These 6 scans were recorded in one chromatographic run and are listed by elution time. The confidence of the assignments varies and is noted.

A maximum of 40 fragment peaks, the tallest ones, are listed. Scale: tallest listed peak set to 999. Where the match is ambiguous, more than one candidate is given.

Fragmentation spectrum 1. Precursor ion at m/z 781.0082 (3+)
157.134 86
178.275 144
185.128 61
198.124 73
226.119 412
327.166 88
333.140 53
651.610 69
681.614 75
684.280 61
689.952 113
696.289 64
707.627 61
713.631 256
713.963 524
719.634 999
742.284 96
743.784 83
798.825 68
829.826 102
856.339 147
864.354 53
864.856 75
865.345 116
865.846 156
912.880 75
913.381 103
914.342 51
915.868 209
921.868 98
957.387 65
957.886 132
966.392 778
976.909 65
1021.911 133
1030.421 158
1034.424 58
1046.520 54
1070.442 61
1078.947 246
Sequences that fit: {"LAPQTTASANASAQDSDIDLQDA + a calcium ion in place of two protons (+37.947 Da) (site open)": "low, 40%"}
Marked peaks:
333.140  y3 +QDA
914.342  y8
719.634  y21^3
185.128  b2 +LA
157.134  a2

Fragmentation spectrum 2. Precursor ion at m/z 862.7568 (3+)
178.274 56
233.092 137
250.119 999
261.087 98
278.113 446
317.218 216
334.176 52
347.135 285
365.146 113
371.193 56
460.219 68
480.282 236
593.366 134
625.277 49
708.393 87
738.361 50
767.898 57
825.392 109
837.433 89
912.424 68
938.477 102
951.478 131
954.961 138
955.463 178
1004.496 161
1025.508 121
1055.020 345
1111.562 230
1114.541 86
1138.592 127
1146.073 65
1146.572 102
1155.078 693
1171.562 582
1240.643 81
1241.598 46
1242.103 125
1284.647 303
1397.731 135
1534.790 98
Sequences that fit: {"NYSLTVNMEHLIGYNEDIYK(ac)K": "high, 90%"}
Modifications: acetylation on K20
Marked peaks:
317.218  y2 +K(ac)K
480.282  y3 +Y
593.366  y4 +I
708.393  y5 +D
837.433  y6 +E
951.478  y7 +N
1114.541  y8 +Y
1171.562  y9 +G
1284.647  y10 +I
1397.731  y11 +L
1534.790  y12 +H
767.898  y12^2
954.961  y15^2 +NME
1004.496  y16^2 +V
1055.020  y17^2 +T
1111.562  y18^2 +L
1155.078  y19^2 +S
278.113  b2 +NY
365.146  b3 +S
1146.073  y19-H2O^2
1146.572  y19-NH3^2
261.087  b2-NH3
347.135  b3-H2O
460.219  b4-H2O
250.119  a2
334.176  internal YK(ac)
955.463  y15^2 13C

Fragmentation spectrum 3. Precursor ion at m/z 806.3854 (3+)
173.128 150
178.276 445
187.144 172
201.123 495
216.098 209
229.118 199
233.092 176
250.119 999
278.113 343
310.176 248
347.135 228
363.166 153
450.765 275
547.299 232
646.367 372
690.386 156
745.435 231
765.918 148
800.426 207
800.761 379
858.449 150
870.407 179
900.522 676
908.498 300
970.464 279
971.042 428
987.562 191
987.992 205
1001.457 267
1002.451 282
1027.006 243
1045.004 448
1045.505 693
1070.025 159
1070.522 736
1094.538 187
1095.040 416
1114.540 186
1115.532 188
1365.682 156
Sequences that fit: {"NYSLTVNMEHLIGYN(deam)EDIYK": "moderate, 75%"}
Marked peaks:
310.176  y2 +YK
1002.451  y8
1115.532  y9 +I
1365.682  y11 +HL
870.407  y14^2 +NME
970.464  y16^2 +TV
1027.006  y17^2 +L
1070.522  y18^2 +S
278.113  b2 +NY
347.135  b3-H2O
250.119  a2

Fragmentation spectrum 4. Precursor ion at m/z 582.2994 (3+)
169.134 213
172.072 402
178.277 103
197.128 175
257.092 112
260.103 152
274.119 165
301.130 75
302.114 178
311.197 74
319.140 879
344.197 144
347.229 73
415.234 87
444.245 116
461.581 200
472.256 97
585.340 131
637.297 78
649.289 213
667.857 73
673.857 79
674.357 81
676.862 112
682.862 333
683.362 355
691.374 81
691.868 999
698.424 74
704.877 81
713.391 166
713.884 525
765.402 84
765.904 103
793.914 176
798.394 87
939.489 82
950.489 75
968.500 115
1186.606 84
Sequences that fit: {"NGFPVFATIIEANSIK, carrying an aluminium ion in place of three protons (+23.958 Da) at an undetermined site": "low, 40%"}
Marked peaks:
347.229  y3 +SIK
798.394  y7
713.884  y13^2
172.072  b2 +NG
319.140  b3 +F
444.245  y4-NH3
704.877  y13-H2O^2
301.130  b3-H2O
302.114  b3-NH3
344.197  internal FPV
415.234  internal PVFA

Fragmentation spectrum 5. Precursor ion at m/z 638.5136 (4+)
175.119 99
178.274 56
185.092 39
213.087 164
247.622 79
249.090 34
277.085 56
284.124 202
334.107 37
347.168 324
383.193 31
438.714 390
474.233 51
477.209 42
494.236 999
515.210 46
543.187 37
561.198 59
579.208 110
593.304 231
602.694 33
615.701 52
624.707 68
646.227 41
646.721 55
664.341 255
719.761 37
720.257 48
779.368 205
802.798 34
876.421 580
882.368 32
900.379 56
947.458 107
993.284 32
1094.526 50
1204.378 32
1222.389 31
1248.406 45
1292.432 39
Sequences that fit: {"M(ox)EGSTGFDGDATTFFAPDAVFGDR with an aluminium ion in place of three protons (+23.958 Da) (unlocalised)": "high, 90%"}
Marked peaks:
175.119  y1 +R
347.168  y3 +GD
494.236  y4 +F
247.622  y4^2
593.304  y5 +V
664.341  y6 +A
779.368  y7 +D
876.421  y8 +P
438.714  y8^2
947.458  y9 +A
474.233  y9^2
1094.526  y10 +F
277.085  b2 +M(ox)E
334.107  b3 +G
579.208  b6 +STG
477.209  y4-NH3
213.087  b2-CH4SO
515.210  b6-CH4SO
561.198  b6-H2O
1292.432  b13-H2O
249.090  a2
284.124  internal APD
383.193  internal PDAV

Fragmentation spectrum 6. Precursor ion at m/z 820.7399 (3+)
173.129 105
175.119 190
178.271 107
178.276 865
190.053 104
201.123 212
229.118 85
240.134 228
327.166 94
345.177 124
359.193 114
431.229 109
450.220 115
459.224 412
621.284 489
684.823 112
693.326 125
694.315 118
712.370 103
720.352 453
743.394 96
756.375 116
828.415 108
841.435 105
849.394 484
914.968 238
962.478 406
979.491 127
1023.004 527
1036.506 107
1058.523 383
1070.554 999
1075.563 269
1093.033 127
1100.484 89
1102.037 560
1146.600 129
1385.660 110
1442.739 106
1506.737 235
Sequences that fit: {"GSISASEFVEALTALLEVGNSTDK, carrying a sodium ion in place of a proton (+21.982 Da) at an undetermined site": "high, 90%"}
Marked peaks:
450.220  y4
621.284  y6 +GN
720.352  y7 +V
849.394  y8 +E
962.478  y9 +L
1075.563  y10 +L
1146.600  y11 +A
841.435  y16^2
914.968  y17^2 +F
979.491  y18^2 +E
1023.004  y19^2 +S
1058.523  y20^2 +A
1102.037  y21^2 +S
345.177  b4
1100.484  b11
1385.660  b14 +LTA
1093.033  y21-H2O^2
240.134  b3-H2O
327.166  b4-H2O
173.129  internal SI-CO
201.123  internal SI
229.118  internal EV
359.193  internal SISA

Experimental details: Species: Saccharomyces cerevisiae. Crosslinking mass spectrometry was used to check the 3D organisation of the phosphorylated MCM2-7 double hexamer bound to Sld3-Sld7, especially the flexible Sld3/7 regions, in support of cryo-EM models. A single BS3-crosslinked preparation was digested and fractionated by size exclusion chromatography, and each fraction was analysed by LC-MS/MS, with some fractions injected twice. Sample conditions: run type: fraction series; material: purified MCM2-7 double hexamer-Sld3/Sld7 protein complex; treatment: BS3 crosslinking; dose: 5 mM BS3; extract: tryptic peptides, size exclusion enriched crosslinked peptides; fraction: SEC fraction 8. Proteins were cut into peptides with trypsin. The spectra were recorded on Orbitrap Fusion Lumos.